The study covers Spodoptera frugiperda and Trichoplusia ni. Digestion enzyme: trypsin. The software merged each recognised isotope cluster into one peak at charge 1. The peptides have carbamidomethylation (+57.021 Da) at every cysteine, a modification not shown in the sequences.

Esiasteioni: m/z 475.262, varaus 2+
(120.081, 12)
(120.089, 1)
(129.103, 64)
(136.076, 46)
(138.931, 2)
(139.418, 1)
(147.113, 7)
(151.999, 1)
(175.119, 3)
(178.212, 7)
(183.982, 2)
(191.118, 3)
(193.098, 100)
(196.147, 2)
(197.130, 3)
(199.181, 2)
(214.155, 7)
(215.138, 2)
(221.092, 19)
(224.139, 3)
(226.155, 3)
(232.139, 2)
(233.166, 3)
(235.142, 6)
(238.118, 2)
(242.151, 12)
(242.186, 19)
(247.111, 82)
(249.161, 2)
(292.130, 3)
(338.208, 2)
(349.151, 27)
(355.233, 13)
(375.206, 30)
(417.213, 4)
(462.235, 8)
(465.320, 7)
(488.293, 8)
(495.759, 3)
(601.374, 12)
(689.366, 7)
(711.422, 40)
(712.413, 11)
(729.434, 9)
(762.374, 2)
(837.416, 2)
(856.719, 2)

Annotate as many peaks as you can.
247.111 y2 +PM; 375.206 y3 +K; 488.293 y4 +L; 601.374 y5 +L; 729.434 y6 +Q; 221.092 b2 +GY; 349.151 b3 +Q; 462.235 b4 +L; 712.413 y6-NH3; 193.098 a2; 214.155 int(QL-CO); 226.155 int(KP); 242.151 int(QL); 242.186 int(LK); 292.130 int(YQ); 355.233 int(QLL); 136.076 Y immonium

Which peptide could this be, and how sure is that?
GYQLLKPM, firm, 99%

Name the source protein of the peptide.
Synaptic vesicle membrane protein VAT-1 homolog-like isoform X1 (LOC118265748, A0A9R0EHE4, Spodoptera frugiperda), residues 271 to 278 (not unique: other genes encoding it, 2).

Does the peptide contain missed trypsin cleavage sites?
Missed cleavages: none.